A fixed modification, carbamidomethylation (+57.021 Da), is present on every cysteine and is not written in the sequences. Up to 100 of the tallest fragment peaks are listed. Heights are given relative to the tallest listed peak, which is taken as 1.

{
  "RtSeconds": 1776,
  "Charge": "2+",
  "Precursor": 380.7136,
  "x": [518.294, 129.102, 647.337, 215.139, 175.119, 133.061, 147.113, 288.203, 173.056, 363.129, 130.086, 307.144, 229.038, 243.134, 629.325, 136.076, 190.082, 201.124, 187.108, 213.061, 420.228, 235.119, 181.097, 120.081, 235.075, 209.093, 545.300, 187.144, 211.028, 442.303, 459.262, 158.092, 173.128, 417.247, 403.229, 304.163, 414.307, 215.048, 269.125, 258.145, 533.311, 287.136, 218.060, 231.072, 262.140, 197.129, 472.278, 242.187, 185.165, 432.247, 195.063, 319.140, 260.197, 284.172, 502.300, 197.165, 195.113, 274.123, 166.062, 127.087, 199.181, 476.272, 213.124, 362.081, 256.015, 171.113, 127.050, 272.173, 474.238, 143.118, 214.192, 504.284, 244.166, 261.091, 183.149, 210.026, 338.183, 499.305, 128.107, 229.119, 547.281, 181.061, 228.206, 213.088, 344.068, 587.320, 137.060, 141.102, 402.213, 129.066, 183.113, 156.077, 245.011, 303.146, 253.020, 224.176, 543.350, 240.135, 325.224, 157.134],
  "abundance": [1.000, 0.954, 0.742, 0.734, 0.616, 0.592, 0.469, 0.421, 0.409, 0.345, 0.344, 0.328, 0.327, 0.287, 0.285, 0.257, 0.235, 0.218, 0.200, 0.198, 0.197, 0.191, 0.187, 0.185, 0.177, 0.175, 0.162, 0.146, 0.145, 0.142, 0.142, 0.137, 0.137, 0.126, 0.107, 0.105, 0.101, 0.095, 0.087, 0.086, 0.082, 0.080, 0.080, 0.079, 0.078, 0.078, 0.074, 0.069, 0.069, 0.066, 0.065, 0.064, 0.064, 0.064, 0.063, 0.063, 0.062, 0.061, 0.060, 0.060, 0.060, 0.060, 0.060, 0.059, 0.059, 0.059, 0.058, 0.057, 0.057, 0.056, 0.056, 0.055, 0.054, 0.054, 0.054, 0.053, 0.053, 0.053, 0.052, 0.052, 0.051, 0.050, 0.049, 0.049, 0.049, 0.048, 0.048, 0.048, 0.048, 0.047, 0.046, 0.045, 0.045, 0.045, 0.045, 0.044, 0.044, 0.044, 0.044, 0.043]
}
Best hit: no peptide assigned

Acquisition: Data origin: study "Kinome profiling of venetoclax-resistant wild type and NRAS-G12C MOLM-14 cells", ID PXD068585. The sample derives from Homo sapiens. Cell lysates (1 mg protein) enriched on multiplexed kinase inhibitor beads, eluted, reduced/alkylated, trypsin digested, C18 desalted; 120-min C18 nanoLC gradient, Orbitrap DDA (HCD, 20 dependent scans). Recorded for this sample: strain: MOLM-14; material: cells; genotype: NRAS G12C; extract: multiplexed kinase inhibitor bead enrichment. Digest: trypsin. The instrument was Q Exactive HF, and the fragmentation method was HCD.